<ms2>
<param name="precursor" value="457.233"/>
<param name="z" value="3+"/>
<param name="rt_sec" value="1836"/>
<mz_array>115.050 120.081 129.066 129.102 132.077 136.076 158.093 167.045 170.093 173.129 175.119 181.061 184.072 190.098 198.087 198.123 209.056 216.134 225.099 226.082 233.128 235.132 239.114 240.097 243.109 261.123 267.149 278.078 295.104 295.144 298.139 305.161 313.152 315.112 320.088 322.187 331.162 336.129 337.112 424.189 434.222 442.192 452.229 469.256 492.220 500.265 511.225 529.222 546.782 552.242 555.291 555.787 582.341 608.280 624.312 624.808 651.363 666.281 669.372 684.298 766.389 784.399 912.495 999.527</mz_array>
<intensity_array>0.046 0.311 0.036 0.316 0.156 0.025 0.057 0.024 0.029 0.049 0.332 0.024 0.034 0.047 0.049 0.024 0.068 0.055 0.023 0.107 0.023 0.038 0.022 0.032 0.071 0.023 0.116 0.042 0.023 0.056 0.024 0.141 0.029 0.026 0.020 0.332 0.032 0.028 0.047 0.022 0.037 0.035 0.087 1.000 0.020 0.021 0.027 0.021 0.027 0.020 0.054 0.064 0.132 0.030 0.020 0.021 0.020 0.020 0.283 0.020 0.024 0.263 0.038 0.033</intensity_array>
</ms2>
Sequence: NQQSKDSIFFR [very strong]
Modified residues: none | Chemical formula: C60H92N18O19 | Calculated mass: 1368.6786 Da | Share of listed intensity explained: 71% | Bonds covered: 9 of 10 | Neutral mass: 1368.677 Da | Order taken from the database: N1-Q2
Fragment assignments: 120.08 (imm. F), 158.09 (y1-NH3), 175.12 (y1), 198.12 (internal-SK-H2O), 216.13 (internal-SK), 225.10 (b2-H2O), 226.08 (b2-NH3), 235.13 (y3(2+)), 243.11 (b2), 267.15 (internal-FF-CO), 295.14 (internal-FF), 305.16 (y2-NH3), 313.15 (internal-SKD-H2O), 322.19 (y2), 331.16 (internal-SKD), 452.23 (y3-NH3), 469.26 (y3), 500.27 (y8(2+)), 555.29 (y9-H2O(2+)), 555.79 (y9-NH3(2+)), 582.34 (y4), 651.36 (y5-H2O), 669.37 (y5), 684.30 (b6-NH3), 766.39 (y6-H2O), 784.40 (y6), 912.50 (y7), 999.53 (y8)

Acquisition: Fragmentation was done with HCD. Origin: chemical peptide synthesis.